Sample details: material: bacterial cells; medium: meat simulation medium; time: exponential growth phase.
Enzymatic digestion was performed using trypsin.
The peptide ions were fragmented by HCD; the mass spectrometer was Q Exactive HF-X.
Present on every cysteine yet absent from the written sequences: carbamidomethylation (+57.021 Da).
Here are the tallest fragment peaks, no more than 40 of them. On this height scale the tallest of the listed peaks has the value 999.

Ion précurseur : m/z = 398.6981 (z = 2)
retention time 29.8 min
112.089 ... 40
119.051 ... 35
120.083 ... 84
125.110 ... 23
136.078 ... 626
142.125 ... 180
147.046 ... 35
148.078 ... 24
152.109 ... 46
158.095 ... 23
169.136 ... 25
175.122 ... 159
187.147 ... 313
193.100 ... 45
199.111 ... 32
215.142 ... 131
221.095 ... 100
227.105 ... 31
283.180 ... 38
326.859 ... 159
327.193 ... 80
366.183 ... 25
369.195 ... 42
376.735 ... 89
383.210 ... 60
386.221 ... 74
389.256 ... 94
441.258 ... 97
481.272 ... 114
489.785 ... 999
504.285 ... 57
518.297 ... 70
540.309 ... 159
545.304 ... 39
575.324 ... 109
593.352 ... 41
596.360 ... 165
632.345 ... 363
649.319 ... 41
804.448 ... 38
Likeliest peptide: FGGSICR
Probability correct: 90%
Modified residues: only the fixed ones | Cleavages seen: 2 of 6 | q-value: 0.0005 | Observed mass: 795.382 Da | Residues the ladder does not order: G2-C6
Peaks accounted for: imm. F (120.083); y1-17 (158.095); y1 (175.122); y6 (649.319)